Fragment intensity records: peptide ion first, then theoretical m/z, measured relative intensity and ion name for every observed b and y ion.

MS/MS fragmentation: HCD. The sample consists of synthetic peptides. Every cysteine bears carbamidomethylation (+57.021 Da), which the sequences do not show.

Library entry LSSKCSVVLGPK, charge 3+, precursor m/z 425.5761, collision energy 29
147.1128   1400 (y1)
201.1234   1899 (b2)
244.1656   2600 (y2)
301.1870   5098 (y3)
414.2711   4500 (y4)
494.2864   2200 (y9^2+)
513.3395   4700 (y5)
537.8024   2600 (y10^2+)
581.3184   10000 (y11^2+)
612.4079   500 (y6)
663.3130   400 (b6)
699.4399   2600 (y7)
762.3815   1600 (b7)
859.4706   6602 (y8)
861.4499   1300 (b8)

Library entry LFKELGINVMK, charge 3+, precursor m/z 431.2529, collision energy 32
147.1128   5898 (y1)
261.1598   1100 (b2)
278.1533   10000 (y2)
377.2217   3101 (y3)
389.2547   400 (b3)
491.2646   8701 (y4)
516.2995   3501 (y9^2+)
518.2973   2500 (b4)
589.8337   1300 (y10^2+)
604.3487   1500 (y5)
631.3813   400 (b5)
661.3702   5400 (y6)
688.4028   3999 (b6)
774.4542   3601 (y7)
801.4869   400 (b7)
903.4968   5698 (y8)
915.5298   300 (b8)
1031.5918   300 (y9)

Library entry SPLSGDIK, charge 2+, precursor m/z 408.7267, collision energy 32
147.1128   4800 (y1)
185.0921   4199 (b2)
260.1969   10000 (y2)
298.1761   1500 (b3)
365.2107   3201 (y7^2+)
375.2238   400 (y3)
385.2082   300 (b4)
432.2453   1600 (y4)
519.2773   8701 (y5)
557.2566   600 (b6)
632.3614   7998 (y6)
729.4141   900 (y7)

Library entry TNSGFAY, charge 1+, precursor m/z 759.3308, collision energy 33
182.0812   2300 (y1)
216.0979   10000 (b2)
253.1183   5400 (y2)
303.1299   3401 (b3)
360.1514   3999 (b4)
400.1867   700 (y3)
457.2082   200 (y4)
507.2198   2500 (b5)
544.2402   400 (y5)
578.2569   1200 (b6)

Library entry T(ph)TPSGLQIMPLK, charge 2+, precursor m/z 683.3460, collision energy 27
147.1128   300 (y1)
357.2496   1600 (y3)
488.2901   700 (y4)
542.3152   10000 (y10^2+)
592.8390   1200 (y11^2+)
601.3742   400 (y5)
729.4327   600 (y6)
842.5168   300 (y7)
899.5383   600 (y8)
986.5703   800 (y9)
1083.6230   2900 (y10)
1184.6708   600 (y11)

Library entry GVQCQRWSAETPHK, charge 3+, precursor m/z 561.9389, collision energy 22
157.0972   2000 (b2)
285.1557   800 (b3)
365.1767   400 (b6^2+)
458.2163   400 (b7^2+)
501.7323   800 (b8^2+)
611.3148   400 (y5)
620.3151   1200 (y10^2+)
682.3519   800 (y6)
700.3304   5601 (y11^2+)
700.8224   3601 (b12^2+)
764.3597   10000 (y12^2+)
769.3839   1200 (y7)

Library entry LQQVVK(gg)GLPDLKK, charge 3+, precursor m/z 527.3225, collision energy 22
147.1128   300 (y1)
242.1499   3601 (b2)
300.6894   800 (y5^2+)
370.2085   800 (b3)
388.2918   200 (y3)
469.2769   900 (b4)
490.7980   500 (b8^2+)
506.8111   1300 (y8^2+)
556.3453   1100 (y9^2+)
568.3453   1000 (b5)
600.3715   3701 (y5)
605.8795   1300 (y10^2+)
669.9088   10000 (y11^2+)
713.4556   200 (y6)
733.9381   1801 (y12^2+)
770.4771   1000 (y7)
867.5047   300 (b7)

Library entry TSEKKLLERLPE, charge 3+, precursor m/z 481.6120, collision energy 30
148.0604   400 (y1)
189.0870   3201 (b2)
245.1132   4600 (y2)
344.2054   800 (b6^2+)
358.1973   600 (y3)
378.7162   700 (y6^2+)
400.7475   500 (b7^2+)
435.2582   400 (y7^2+)
499.3057   1899 (y8^2+)
514.2984   1899 (y4)
543.3193   1300 (b9^2+)
563.3531   3301 (y9^2+)
574.3195   1000 (b5)
599.8613   2100 (b10^2+)
627.8745   5200 (y10^2+)
643.3409   6602 (y5)
671.3904   10000 (y11^2+)
687.4036   700 (b6)
756.4250   5200 (y6)
869.5091   2700 (y7)
997.6041   1000 (y8)

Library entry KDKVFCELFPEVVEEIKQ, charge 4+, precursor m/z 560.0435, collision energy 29
147.0764   2300 (y1)
244.1292   400 (b2)
275.1714   1899 (y2)
323.6740   300 (y5^2+)
372.2242   100 (b3)
373.2082   1600 (y6^2+)
388.2554   1300 (y3)
465.2322   300 (b11^3+)
498.2550   100 (b12^3+)
510.7628   1000 (b8^2+)
517.2980   2100 (y4)
535.7900   400 (y9^2+)
584.2970   4399 (b9^2+)
617.3062   300 (b15^3+)
618.3610   300 (b5)
632.8234   900 (b10^2+)
646.3406   5400 (y5)
697.3447   10000 (b11^2+)
730.3876   100 (y12^2+)
745.4091   2800 (y6)
746.8788   5898 (b12^2+)
796.4131   900 (b13^2+)
844.4775   1000 (y7)
860.9344   200 (b14^2+)
925.4557   500 (b15^2+)
973.5201   200 (y8)
1020.5182   500 (b8)
1167.5867   1700 (b9)
1393.6820   300 (b11)

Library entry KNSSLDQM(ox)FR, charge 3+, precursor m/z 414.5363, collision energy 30
175.1190   5200 (y1)
243.1452   1500 (b2)
322.1874   10000 (y2)
330.1772   1100 (b3)
417.2092   6602 (b4)
469.2228   6099 (y3)
530.2933   3601 (b5)
597.2814   3601 (y4)
645.3203   2900 (b6)
712.3083   3201 (y5)
773.3788   400 (b7)

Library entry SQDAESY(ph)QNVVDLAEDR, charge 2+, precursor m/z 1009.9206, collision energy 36
175.1190   9600 (y1)
216.0979   3799 (b2)
290.1459   4600 (y2)
331.1248   7700 (b3)
402.1619   1600 (b4)
419.1885   3999 (y3)
490.2256   5098 (y4)
603.3097   10000 (y5)
718.3366   6401 (y6)
817.4050   8599 (y7)
916.4734   4199 (y8)
1030.5164   4299 (y9)
1158.5750   3799 (y10)
1488.6366   1600 (y12)

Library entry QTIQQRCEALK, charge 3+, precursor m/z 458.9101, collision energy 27
147.1128   2593 (y1)
230.1135   370 (b2)
260.1969   741 (y2)
331.2340   555 (y3)
343.1976   370 (b3)
378.2116   185 (b6^2+)
388.7078   1482 (y6^2+)
452.7371   6113 (y7^2+)
460.2766   370 (y4)
516.7664   10000 (y8^2+)
522.7482   185 (b8^2+)
573.3084   5742 (y9^2+)
614.8088   926 (b10^2+)
620.3073   555 (y5)
623.8323   2407 (y10^2+)